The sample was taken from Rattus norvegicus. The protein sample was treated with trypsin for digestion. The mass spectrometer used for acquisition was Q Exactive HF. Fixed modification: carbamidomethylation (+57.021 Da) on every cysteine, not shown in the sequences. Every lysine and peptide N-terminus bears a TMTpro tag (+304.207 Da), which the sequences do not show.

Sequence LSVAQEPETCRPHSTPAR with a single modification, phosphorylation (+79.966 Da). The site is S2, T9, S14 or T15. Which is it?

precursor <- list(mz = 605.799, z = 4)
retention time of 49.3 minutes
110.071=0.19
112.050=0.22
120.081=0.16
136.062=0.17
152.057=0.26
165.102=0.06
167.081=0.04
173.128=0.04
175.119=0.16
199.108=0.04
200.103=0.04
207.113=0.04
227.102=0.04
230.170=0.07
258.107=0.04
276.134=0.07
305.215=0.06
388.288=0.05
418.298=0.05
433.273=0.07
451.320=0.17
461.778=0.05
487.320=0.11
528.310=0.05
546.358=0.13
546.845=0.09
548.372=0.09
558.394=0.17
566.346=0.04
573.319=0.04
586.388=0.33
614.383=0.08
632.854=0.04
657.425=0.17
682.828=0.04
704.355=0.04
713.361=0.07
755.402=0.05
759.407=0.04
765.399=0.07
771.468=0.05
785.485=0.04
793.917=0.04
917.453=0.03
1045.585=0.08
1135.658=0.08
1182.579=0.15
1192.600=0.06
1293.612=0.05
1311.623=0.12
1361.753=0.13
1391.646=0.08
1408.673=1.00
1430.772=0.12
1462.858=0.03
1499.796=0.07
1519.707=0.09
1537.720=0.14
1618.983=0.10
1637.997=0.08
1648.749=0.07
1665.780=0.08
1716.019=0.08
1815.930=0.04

The modification lies on S2, hence LS(ph)VAQEPETCRPHSTPAR. When tested against y10 at 1182.579, y12 at 1408.673 and y13 at 1537.720, the placement at S2 holds and the placement at T9 does not. The modification must be on S2, not on S14, to fit y10 at 1182.579, y12 at 1408.673 and y13 at 1537.720. With the modification on S2 there is a fit to y10 at 1182.579, y12 at 1408.673 and y13 at 1537.720; with it on T15 there is not.

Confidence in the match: very strong, 99%
Peak identities:
110.071,Imm-H
175.119,y1
199.108,internal TP
200.103,internal AQ
227.102,internal EP
258.107,internal QE
305.215,intact tag
418.298,b1
487.320,b2-H3PO4
586.388,b3-H3PO4
657.425,b4-H3PO4
755.402,b4
765.399,y7
785.485,b5-H3PO4
1182.579,y10
1293.612,y11-H2O
1311.623,y11
1391.646,y12-NH3
1408.673,y12
1519.707,y13-H2O
1537.720,y13
1648.749,y14-NH3
1665.780,y14